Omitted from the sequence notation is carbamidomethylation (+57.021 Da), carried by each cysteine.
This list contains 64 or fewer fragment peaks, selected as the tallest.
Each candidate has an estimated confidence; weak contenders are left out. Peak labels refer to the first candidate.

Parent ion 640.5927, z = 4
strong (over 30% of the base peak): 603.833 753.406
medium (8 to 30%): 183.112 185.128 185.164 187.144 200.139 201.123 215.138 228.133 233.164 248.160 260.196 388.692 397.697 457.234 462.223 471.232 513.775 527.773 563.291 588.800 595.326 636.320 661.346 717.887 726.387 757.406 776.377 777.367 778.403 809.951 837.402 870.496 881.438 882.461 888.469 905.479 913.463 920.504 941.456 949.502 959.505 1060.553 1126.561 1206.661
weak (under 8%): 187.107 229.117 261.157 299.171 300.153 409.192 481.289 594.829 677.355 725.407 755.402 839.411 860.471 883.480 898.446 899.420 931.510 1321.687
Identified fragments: y2 = 248.16, y6 = 726.39, y10 = 1206.66, y10++ = 603.83, y11 = 1321.69, y11++ = 661.35, y12++ = 717.89, y13++ = 753.41, y14++ = 809.95, y15++ = 883.48, b2 = 228.13, b5 = 636.32, b7++ = 397.70, b8 = 941.46, b8++ = 471.23, b9++ = 527.77, b10++ = 563.29, y10-H2O++ = 594.83, y10-NH3++ = 595.33, b7-H2O = 776.38, b7-NH3 = 777.37, b7-H2O++ = 388.69, b8-H2O++ = 462.22, a2 = 200.14, a8 = 913.46, internal IA = 185.13, internal LD-CO = 201.12, internal LD = 229.12, internal FI-CO = 233.16, internal FI = 261.16, internal ALD = 300.15, internal HRD = 409.19, internal PNIR = 481.29, internal PNIRPF = 725.41
Proposed peptide: NLHRDGTFIALDPNIRPFYATK - 0.90
Elemental formula: C117H179N33O32; Bonds covered: 10 of 21; Precursor neutral mass: 2558.342 Da; Residues whose order the peaks leave open: N1-L2, H3-D5, G6-T7, P13-R16, P17-A20, T21-K22

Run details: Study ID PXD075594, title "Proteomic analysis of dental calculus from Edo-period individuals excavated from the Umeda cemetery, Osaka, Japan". Palaeoproteomic analysis of dental calculus from premodern commoners buried in an urban cemetery, used to identify dietary proteins and assess the accessibility of food items. Calculus from each individual was extracted separately, and EDTA and pellet fractions were analysed by LC-MS/MS alongside bone collagen stable isotope analysis. Conditions of this sample: organism: Homo sapiens; material: dental calculus (archaeological). Digestion of the proteins employed trypsin. Fragmentation: HCD; instrument: Q Exactive Plus.